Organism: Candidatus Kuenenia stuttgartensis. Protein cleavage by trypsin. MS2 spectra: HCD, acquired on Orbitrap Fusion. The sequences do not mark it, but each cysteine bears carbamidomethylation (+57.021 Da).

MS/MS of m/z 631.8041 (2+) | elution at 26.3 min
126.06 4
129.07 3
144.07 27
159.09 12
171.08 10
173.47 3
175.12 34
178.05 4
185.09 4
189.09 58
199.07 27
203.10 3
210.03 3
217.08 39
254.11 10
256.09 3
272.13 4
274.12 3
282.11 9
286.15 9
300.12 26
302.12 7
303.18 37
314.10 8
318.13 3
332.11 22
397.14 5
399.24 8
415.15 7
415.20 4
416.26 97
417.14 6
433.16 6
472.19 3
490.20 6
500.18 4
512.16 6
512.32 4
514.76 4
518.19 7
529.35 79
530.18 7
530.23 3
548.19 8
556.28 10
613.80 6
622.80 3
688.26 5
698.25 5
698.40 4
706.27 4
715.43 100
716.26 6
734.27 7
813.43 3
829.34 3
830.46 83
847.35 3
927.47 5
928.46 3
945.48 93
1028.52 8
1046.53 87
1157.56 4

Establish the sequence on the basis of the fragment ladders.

With m/z 631.8041 and charge 2+, the precursor has a neutral mass of 1261.594 Da.

The y series is read from the C-terminus and starts from water plus a proton (19.018):
y1 175.12: +156.10 = R
y2 303.18: +128.06 = Q
y3 416.26: +113.08 = L/I
y4 529.35: +113.09 = L/I
y5 715.43: +186.08 = W
y6 830.46: +115.03 = D
y7 945.48: +115.02 = D
y8 1046.53: +101.05 = T
Delta mass, final y ion to intact peptide (MH+): 216.07 = a gap (could be D + T, or E + S, in either order)

Here is the b series, read from the N-terminus and starting from a proton (1.007):
b2 217.08: +216.07 = a gap (could be D + T, or E + S, in either order)
b3 318.13: +101.05 = T
b4 433.16: +115.03 = D
b5 548.19: +115.03 = D
b6 734.27: +186.08 = W
b7 847.35: +113.08 = L/I
MH+ minus water minus the last b ion: 397.24 = a stretch of undetermined residues

These singly charged ions give only part of the sequence: [216.07]TDDWLLQR. Mass does not tell L from I, so L stands for either.

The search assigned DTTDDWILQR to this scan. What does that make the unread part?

216.07: DT, 216.075 by calculation
Calculated mass 1261.594 Da; observed 1261.594 Da.

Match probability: 99%
Matched peaks: 159.09 is imm. W; 175.12 is y1+; 185.09 is int. TT-H2O; 189.09 is a2+; 199.07 is b2-H2O+; 203.10 is int. TT; 217.08 is b2+; 274.12 is int. DW-CO; 286.15 is y2-NH3+; 300.12 is b3-H2O+; 302.12 is int. DW; 303.18 is y2+; 314.10 is int. TDD-H2O; 318.13 is b3+; 332.11 is int. TDD; 399.24 is y3-NH3+; 415.15 is b4-H2O+; 415.20 is int. DWI; 416.26 is y3+; 417.14 is int. DDW; 433.16 is b4+; 512.32 is y4-NH3+; 514.76 is y8-H2O++; 518.19 is int. TDDW; 529.35 is y4+; 530.18 is b5-H2O+; 530.23 is int. DDWI; 548.19 is b5+; 622.80 is precursor-H2O++; 698.40 is y5-NH3+; 706.27 is a6+; 715.43 is y5+; 716.26 is b6-H2O+; 734.27 is b6+; 813.43 is y6-NH3+; 829.34 is b7-H2O+; 830.46 is y6+; 847.35 is b7+; 927.47 is y7-H2O+; 928.46 is y7-NH3+; 945.48 is y7+; 1028.52 is y8-H2O+; 1046.53 is y8+